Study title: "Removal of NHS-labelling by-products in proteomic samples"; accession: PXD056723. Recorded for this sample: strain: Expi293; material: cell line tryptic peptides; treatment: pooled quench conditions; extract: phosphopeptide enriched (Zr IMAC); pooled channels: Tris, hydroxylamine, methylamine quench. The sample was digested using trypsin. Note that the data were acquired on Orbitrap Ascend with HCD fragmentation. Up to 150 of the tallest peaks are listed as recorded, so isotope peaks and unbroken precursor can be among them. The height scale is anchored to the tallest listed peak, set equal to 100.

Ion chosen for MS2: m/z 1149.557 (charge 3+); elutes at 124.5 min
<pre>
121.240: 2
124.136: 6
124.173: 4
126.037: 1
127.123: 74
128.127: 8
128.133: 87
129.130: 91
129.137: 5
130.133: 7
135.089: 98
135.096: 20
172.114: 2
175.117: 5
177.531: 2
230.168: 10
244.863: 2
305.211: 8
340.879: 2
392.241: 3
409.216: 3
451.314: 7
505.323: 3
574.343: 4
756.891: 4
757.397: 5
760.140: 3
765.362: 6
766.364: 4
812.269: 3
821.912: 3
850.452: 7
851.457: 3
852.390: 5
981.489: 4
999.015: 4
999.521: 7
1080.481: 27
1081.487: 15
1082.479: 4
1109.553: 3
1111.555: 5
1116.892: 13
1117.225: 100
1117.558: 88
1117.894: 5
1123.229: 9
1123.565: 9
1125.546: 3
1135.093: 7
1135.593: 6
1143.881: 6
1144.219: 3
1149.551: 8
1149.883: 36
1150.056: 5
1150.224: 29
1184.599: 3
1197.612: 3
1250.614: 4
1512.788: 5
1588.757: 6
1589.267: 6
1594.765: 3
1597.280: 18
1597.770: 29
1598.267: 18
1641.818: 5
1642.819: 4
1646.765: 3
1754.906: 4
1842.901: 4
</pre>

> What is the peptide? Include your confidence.
[+304.2071]-SLS[+79.9663]FEMQQDELIEK[+304.2071]PMSPMQYAR
Confidence: 99%

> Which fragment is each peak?
y1 = 175.117, y3 = 409.216, y6 = 765.362, y7 = 852.390, y9 = 1080.481, y10 = 1512.788, y10++ = 756.891, y11 = 1641.818, y12 = 1754.906, y14++ = 999.015, y17++ = 1184.599, b1 = 392.241, b2 = 505.323, y16-H2O++ = 1111.555, b3-H3PO4 = 574.343, b5-H3PO4 = 850.452, b6-H3PO4 = 981.489, b7-H3PO4 = 1109.553, b11-H3PO4 = 1594.765, b14-H3PO4++ = 1135.093, precursor-H3PO4+++ = 1116.892, precursor-NH3+++ = 1143.881, precursor+++ = 1149.551, cleaved tag = 305.211, reporter ion = 127.123, reporter ion = 128.127, reporter ion = 128.133, reporter ion = 129.130, reporter ion = 129.137, reporter ion = 130.133, y10++ isotope = 757.397, y6 isotope = 766.364, b5-H3PO4 isotope = 851.457, y14++ isotope = 999.521, y9 isotope = 1081.487, b14-H3PO4++ isotope = 1135.593, precursor-NH3+++ isotope = 1144.219, y11 isotope = 1642.819

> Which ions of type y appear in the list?
y1, y3, y6, y7, y9, y10, y11, y12, y14 and y17.

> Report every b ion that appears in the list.
b1 and b2.

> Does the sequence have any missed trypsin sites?
Missed sites: 0.